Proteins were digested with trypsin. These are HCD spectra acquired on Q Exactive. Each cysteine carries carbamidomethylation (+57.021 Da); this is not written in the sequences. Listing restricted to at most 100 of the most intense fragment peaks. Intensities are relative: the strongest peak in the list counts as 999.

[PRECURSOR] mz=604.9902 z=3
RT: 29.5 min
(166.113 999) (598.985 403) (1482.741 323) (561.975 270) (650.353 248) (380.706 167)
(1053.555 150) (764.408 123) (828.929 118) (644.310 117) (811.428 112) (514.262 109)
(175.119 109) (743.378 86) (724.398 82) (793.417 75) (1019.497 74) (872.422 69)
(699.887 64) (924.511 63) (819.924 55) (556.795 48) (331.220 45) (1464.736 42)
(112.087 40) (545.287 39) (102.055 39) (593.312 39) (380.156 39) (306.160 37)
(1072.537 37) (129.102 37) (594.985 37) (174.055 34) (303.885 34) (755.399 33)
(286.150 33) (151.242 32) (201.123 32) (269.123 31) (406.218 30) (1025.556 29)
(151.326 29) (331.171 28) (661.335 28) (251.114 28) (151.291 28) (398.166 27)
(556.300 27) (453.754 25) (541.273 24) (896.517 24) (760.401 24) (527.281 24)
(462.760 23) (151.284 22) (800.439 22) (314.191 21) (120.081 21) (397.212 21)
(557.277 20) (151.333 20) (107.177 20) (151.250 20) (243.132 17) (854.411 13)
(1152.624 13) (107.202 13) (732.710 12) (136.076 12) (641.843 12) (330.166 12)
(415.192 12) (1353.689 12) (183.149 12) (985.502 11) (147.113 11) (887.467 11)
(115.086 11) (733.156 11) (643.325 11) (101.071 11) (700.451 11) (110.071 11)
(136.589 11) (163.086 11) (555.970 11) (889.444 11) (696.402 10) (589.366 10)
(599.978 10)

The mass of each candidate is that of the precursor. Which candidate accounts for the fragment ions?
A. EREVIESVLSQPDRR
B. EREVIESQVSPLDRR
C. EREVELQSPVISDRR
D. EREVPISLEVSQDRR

D fits best. Compare the matched b and y ions: 11 for A, 11 for B, 11 for C and 26 for D.

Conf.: high
Identified fragments:
m/z 101.07: Imm-Q
m/z 102.06: a1
m/z 112.09: Imm-R-NH3
m/z 166.11: y2^2+
m/z 175.12: y1
m/z 201.12: internal IS
m/z 243.13: internal LE
m/z 269.12: b2-NH3
m/z 286.15: b2
m/z 306.16: b5^2+
m/z 314.19: y2-NH3
m/z 330.17: internal SLE
m/z 331.17: y5^2+
m/z 331.22: y2
m/z 380.71: y6^2+
m/z 397.21: b7-H2O^2+
m/z 398.17: b3-NH3
m/z 406.22: b7^2+
m/z 415.19: b3
m/z 453.75: b8-H2O^2+
m/z 462.76: b8^2+
m/z 514.26: b4
m/z 527.28: b9^2+
m/z 545.29: y9^2+
m/z 557.28: y4-NH3
m/z 561.98: y14^3+
m/z 598.99: p-H2O^3+
m/z 641.84: y11-NH3^2+
m/z 643.33: y5-H2O
m/z 644.31: y5-NH3
m/z 650.35: y11^2+
m/z 661.34: y5
m/z 696.40: a6
m/z 699.89: y12^2+
m/z 724.40: b6
m/z 743.38: y6-NH3
m/z 755.40: y13-H2O^2+
m/z 760.40: y6
m/z 764.41: y13^2+
m/z 793.42: b7-H2O
m/z 811.43: b7
m/z 819.92: b14^2+
m/z 872.42: y7-NH3
m/z 889.44: y7
m/z 896.52: a8
m/z 924.51: b8
m/z 985.50: y8-NH3
m/z 1025.56: a9
m/z 1053.56: b9
m/z 1072.54: y9-NH3
m/z 1152.62: b10
m/z 1464.74: b13-H2O
m/z 1482.74: b13